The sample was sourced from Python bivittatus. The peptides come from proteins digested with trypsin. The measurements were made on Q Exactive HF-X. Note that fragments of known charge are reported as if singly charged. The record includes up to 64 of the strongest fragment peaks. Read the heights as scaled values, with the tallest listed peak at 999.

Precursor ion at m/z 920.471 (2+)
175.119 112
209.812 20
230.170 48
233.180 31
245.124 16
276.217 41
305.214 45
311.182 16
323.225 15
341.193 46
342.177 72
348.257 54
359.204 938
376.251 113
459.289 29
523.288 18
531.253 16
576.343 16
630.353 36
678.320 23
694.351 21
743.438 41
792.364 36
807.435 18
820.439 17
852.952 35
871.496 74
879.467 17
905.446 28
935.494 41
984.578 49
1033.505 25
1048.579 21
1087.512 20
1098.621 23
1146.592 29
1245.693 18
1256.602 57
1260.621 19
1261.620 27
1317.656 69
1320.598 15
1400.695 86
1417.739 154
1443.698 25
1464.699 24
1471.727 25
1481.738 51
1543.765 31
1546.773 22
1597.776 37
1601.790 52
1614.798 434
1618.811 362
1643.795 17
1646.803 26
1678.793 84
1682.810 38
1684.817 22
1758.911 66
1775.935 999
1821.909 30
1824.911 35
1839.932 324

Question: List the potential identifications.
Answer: [TMTpro]-AM[Oxidation]GNLQINFGDPSR, probability 0.99

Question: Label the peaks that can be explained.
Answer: 359.204 is y3; 1839.932 is p; 1417.739 is b11-CH4SO; 376.251 is b1; 175.119 is y1; 1400.695 is y13-CH4SO; 871.496 is b6-CH4SO; 342.177 is y3-NH3; 1317.656 is y12; 348.257 is a1; 1481.738 is b11; 984.578 is b7-CH4SO; 341.193 is y3-H2O; 305.214 is whole tag; 935.494 is b6; 743.438 is b5-CH4SO; 792.364 is y7; 630.353 is b4-CH4SO; 459.289 is b2-CH4SO; 1146.592 is y10; 905.446 is y8; 1033.505 is y9; 1464.699 is y13; 678.320 is y6; 1098.621 is b8-CH4SO; 694.351 is b4; 1048.579 is b7; 1245.693 is b9-CH4SO; 807.435 is b5; 523.288 is b2; 245.124 is y2-NH3; 531.253 is y5

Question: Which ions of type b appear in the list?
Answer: b1, b2, b4, b5, b6, b7 and b11.

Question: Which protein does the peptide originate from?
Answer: Guanine nucleotide-binding protein G(i) subunit alpha-2 (LOC103061739, A0A9F2PN49), residues 35 to 48.